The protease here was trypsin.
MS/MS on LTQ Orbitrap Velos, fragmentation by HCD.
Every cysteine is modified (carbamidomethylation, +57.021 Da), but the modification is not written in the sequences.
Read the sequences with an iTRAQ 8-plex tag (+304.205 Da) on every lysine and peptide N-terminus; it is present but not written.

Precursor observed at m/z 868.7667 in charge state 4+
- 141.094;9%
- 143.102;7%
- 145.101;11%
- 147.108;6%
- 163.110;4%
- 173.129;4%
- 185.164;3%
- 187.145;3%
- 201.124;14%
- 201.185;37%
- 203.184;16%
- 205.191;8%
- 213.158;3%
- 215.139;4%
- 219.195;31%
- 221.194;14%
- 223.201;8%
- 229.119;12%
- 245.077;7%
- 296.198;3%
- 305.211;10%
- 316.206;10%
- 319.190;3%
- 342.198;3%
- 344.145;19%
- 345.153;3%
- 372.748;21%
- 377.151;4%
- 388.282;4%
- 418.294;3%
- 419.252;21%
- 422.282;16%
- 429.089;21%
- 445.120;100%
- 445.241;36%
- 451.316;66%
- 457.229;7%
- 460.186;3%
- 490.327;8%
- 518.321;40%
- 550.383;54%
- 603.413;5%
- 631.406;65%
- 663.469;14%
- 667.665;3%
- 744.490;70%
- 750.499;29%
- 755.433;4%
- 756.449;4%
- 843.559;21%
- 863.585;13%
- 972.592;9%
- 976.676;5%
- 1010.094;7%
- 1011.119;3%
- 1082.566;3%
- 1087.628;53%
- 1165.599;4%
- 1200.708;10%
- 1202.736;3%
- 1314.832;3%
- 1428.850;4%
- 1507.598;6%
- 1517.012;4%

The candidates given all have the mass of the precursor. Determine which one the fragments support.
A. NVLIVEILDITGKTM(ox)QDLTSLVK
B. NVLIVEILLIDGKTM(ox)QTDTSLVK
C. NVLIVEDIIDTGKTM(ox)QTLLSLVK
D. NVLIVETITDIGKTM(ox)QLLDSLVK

Answer: C
How many b and y ions match? 10 for A, 10 for B, 15 for C and 10 for D.

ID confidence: almost certain
Marked peaks:
  173.13 internal-LS-CO
  185.16 internal-VL-CO
  187.15 internal-TL-CO
  201.12 internal-LS
  213.16 internal-VL
  215.14 internal-TL
  229.12 internal-VE
  245.08 internal-ED
  305.21 whole tag
  342.20 internal-IVE
  344.15 internal-VED
  345.15 internal-VED 13C
  377.15 internal-TM(ox)Q
  419.25 b1
  451.32 y1
  457.23 internal-IVED
  490.33 a2
  518.32 b2
  550.38 y2
  631.41 b3
  663.47 y3
  744.49 b4
  750.50 y4
  843.56 b5
  863.59 y5
  972.59 b6
  976.68 y6
  1010.09 b13++
  1087.63 b7
  1200.71 b8